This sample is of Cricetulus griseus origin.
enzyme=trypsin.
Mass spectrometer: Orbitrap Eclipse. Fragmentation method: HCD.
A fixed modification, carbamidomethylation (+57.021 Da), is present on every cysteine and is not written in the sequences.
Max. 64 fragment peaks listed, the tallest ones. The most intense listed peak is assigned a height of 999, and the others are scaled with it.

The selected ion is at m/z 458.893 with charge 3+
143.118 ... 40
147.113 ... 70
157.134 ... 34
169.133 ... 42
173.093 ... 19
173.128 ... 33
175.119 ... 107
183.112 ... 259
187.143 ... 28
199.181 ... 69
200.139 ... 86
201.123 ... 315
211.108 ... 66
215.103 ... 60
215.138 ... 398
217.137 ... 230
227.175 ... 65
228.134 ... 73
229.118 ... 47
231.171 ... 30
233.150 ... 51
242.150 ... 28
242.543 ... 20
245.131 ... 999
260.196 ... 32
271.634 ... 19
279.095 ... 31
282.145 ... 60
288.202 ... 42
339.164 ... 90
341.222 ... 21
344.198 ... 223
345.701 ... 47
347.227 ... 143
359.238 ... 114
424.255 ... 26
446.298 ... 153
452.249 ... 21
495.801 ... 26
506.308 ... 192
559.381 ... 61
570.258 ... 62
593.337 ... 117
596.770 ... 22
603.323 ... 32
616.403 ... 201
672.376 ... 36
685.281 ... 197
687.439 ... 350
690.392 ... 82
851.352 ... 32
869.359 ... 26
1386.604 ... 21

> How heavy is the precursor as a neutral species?
Multiplying (m/z − 1.00728) by 3 gives a neutral mass of 1373.657 Da.

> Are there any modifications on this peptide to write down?
No, none to report.

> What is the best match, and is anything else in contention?
KYDYDPSFAIR, probability 99%

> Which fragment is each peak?
175.119: y1
288.202: y2
345.701: y6^2
359.238: y3
506.308: y4
570.258: b4
593.337: y5
672.376: y6-18
685.281: b5
690.392: y6
851.352: b7-18
869.359: b7
Likely interfering peptide: EVAGLVSLK, 2+, precursor 458.28. Ions: y1 147.113, b2 229.118, y2 260.196, y3 347.227, y4 446.298, y5 559.381, y6 616.403, y7 687.439